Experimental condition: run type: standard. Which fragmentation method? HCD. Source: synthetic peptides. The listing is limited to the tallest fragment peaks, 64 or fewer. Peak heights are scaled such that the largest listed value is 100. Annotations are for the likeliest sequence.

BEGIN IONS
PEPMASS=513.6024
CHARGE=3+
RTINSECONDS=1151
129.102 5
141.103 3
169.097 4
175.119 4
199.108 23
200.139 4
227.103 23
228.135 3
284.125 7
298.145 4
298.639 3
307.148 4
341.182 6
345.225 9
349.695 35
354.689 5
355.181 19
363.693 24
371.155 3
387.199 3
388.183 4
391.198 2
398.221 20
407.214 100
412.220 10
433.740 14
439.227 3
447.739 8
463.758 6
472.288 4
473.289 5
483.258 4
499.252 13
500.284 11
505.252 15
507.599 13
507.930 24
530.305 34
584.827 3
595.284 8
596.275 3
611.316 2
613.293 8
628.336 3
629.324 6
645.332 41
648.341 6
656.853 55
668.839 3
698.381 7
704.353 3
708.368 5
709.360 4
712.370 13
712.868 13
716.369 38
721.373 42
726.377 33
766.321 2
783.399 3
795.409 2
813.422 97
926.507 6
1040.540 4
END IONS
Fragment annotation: 407.214 (y8++); 813.422 (y8); 656.853 (y13++); 721.373 (y14++); 645.332 (y6); 716.369 (y7); 530.305 (y5); 726.377 (b7); 507.930 (p-NH3+++); 363.693 (b7++); 199.108 (a2); 227.103 (b2); 355.181 (b7-NH3++); 505.252 (b10++); 507.599 (p-H2O+++); 712.868 (y14-H2O++ isotope); 499.252 (b5); 712.370 (y14-H2O++); 412.220 (b8++); 345.225 (y3); 447.739 (b9++); 595.284 (b6-H2O); 613.293 (b6); 284.125 (b3); 698.381 (a7); 648.341 (y13-NH3++); 463.758 (y9++); 926.507 (y9); 354.689 (b7-H2O++); 708.368 (b7-H2O); 298.145 (b6-H2O++); 175.119 (y1); 1040.540 (y10); 169.097 (internal PA); 307.148 (b6++); 200.139 (internal NL-CO); 584.827 (y11++); 371.155 (b4); 298.639 (b6-NH3++); 228.135 (internal NL); 141.103 (internal PA-CO); 628.336 (y12++); 387.199 (internal GSKN); 439.227 (b9-NH3++); 795.409 (y8-H2O)
Suggested sequence: PEGSKNLPADGQGLR
Est. probability: 0.99
Intensity explained: 85% | Bonds covered: 12 of 14 | Neutral mass: 1537.785 Da | Order not fixed by the main ion series: G11-Q12, G13-L14